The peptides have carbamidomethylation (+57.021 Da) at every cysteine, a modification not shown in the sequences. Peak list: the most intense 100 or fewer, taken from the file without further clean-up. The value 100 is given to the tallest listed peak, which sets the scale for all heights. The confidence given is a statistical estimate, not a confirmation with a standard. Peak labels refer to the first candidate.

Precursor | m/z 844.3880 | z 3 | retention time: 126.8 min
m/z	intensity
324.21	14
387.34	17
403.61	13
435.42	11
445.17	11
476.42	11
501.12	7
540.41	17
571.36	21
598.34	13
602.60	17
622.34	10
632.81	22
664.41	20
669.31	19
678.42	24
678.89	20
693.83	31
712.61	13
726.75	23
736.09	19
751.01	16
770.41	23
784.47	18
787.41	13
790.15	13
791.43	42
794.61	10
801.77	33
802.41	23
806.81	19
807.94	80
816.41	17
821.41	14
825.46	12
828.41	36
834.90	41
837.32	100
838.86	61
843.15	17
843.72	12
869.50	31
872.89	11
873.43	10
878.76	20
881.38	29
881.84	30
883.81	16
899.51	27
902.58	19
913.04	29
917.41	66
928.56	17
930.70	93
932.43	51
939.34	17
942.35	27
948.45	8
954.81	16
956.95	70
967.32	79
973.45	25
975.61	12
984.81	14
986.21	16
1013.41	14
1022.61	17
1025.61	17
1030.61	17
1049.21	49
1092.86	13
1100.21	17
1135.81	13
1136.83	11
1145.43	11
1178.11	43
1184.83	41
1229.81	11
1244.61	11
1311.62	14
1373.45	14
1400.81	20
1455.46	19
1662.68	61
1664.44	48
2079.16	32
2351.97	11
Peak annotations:
y3 or b9++: 435.42
b11++: 540.41
y4: 598.34
y5: 669.31
b13++: 678.42
y11++ or b14-H2O++: 726.75
b14++: 736.09
y6: 770.41
b15++: 801.77
p-H2O+++: 838.86
b9: 869.50
b16++: 881.84
y7: 930.70
b17++: 932.43
b10-H2O: 948.45
b18++: 967.32
b19++: 1049.21
y13: 1662.68
Rank 1: TKEPGALGDPLYLDMCTAYMER
Confidence: fairly high
Elemental formula: C109H171N27O36S3
Precursor mass error: -4.8 ppm
Backbone bonds with an ion: 9 of 21
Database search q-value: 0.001
Protein match: Pyruvate:ferredoxin oxidoreductase (por1, A0A975BMI6)
Measured neutral mass: 2530.142 Da

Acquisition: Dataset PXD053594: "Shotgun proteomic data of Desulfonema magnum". The biological material was derived from Desulfonema magnum str. Montpellier. Experimental condition: material: cells; medium: fumarate; extract: whole-cell lysate, in-solution tryptic digest (shotgun). Proteolysis: trypsin. Run on Bruker Daltonics amaZon series. Fragment m/z values are accurate only to about 0.5.